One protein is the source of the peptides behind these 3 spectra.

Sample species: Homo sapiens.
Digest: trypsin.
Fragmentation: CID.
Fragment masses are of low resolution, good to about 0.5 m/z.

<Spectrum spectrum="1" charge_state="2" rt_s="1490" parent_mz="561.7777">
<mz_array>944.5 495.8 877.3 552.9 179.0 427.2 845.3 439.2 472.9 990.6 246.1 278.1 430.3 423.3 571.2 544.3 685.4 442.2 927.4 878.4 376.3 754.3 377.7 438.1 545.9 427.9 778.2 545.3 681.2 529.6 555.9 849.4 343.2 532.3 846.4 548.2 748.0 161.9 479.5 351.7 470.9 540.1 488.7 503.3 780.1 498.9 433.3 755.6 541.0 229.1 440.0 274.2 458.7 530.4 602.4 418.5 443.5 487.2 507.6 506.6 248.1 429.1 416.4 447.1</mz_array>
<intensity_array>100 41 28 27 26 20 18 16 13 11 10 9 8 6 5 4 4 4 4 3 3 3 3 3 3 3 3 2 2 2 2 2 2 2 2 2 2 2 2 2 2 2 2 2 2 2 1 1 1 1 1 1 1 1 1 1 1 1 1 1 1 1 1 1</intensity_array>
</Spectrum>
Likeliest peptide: [TMT6plex]-LVENC[Carbamidomethyl]VC[Carbamidomethyl]
Probability: 0.99
Close rivals: none in contention
Interpreted peaks: {"y1": 179.0, "y2": 278.1, "b1": 343.2, "y3": 438.1, "b2": 442.2, "precursor-H2O²⁺": 552.9, "b3": 571.2, "y5": 681.2, "b4": 685.4, "b5": 845.3, "b5 13C": 846.4, "b6-NH3": 927.4, "b6": 944.5}

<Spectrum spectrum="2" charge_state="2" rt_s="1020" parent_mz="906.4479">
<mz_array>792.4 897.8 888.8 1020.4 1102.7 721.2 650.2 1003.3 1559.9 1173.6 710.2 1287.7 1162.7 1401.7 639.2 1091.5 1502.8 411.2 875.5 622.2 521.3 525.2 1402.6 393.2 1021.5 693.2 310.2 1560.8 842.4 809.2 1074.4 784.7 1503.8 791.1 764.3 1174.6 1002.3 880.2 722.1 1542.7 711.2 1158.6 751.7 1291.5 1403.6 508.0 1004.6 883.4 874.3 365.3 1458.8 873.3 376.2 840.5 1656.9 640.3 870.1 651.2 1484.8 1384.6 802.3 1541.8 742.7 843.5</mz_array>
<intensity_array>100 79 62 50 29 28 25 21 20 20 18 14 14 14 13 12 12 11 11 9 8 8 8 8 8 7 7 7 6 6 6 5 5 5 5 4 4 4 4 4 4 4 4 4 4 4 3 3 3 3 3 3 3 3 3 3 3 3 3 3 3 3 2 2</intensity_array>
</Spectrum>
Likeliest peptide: [TMT6plex]-YQEAAPNVANNTGPH
Probability: 0.99
Close rivals: none in contention
Interpreted peaks: {"y3": 310.2, "a1": 365.3, "y4": 411.2, "y5-NH3": 508.0, "b2": 521.3, "y5": 525.2, "a3 or y6-NH3": 622.2, "y6": 639.2, "y6 13C": 640.3, "b3": 650.2, "b3 13C": 651.2, "y7": 710.2, "y7 13C": 711.2, "b4": 721.2, "b4 13C": 722.1, "a5": 764.3, "b5": 792.4, "y8": 809.2, "precursor-H2O²⁺": 897.8, "y10-H2O": 1002.3, "b7 or y10-NH3": 1003.3, "y10": 1020.4, "y10 13C": 1021.5, "y11": 1091.5, "b8": 1102.7, "y12": 1162.7, "b9": 1173.6, "b9 13C": 1174.6, "b10": 1287.7, "y13": 1291.5, "b11-NH3": 1384.6, "b11": 1401.7, "b12-H2O": 1484.8, "b12": 1502.8, "b12 13C": 1503.8, "b13-H2O": 1541.8, "b13-NH3": 1542.7, "b13": 1559.9, "b13 13C": 1560.8, "b14": 1656.9}

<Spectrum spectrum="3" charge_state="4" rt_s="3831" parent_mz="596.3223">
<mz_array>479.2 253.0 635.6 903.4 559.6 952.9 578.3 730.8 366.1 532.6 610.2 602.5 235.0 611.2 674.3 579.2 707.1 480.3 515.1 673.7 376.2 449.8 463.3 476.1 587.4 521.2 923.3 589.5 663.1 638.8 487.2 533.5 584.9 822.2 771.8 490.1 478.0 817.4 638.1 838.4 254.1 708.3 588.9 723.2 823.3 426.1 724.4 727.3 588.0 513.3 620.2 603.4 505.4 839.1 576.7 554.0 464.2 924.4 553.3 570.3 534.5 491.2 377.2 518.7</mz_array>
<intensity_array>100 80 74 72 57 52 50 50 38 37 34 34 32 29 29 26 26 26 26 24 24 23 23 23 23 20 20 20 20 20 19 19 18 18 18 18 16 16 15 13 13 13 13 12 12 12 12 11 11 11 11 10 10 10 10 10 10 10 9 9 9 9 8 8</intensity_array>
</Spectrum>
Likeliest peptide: [TMT6plex]-MEIVDHALHALTDEVIIPH
Probability: 0.99
Close rivals: none in contention
Interpreted peaks: {"y2-H2O": 235.0, "y2": 253.0, "y3": 366.1, "y4": 479.2, "y4 13C": 480.3, "b2": 490.1, "b7²⁺": 513.3, "y9²⁺": 518.7, "b13³⁺": 559.6, "y5": 578.3, "b14³⁺": 602.5, "b15³⁺": 635.6, "b9²⁺": 638.8, "a4 or b10²⁺": 674.3, "b11²⁺": 730.8, "b5": 817.4, "y7": 822.2, "y7 13C": 823.3, "b13²⁺": 838.4, "b14²⁺": 903.4, "y8": 923.3, "y8 13C": 924.4, "b15²⁺": 952.9}

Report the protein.
Catenin delta-1 (CTNND1, O60716).

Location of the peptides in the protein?
MEIVDHALHALTDEVIIPH (487-505), LVENCVC (575-581), YQEAAPNVANNTGPH (600-614).

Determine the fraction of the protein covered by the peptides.
4% of the sequence (41 out of 968 residues).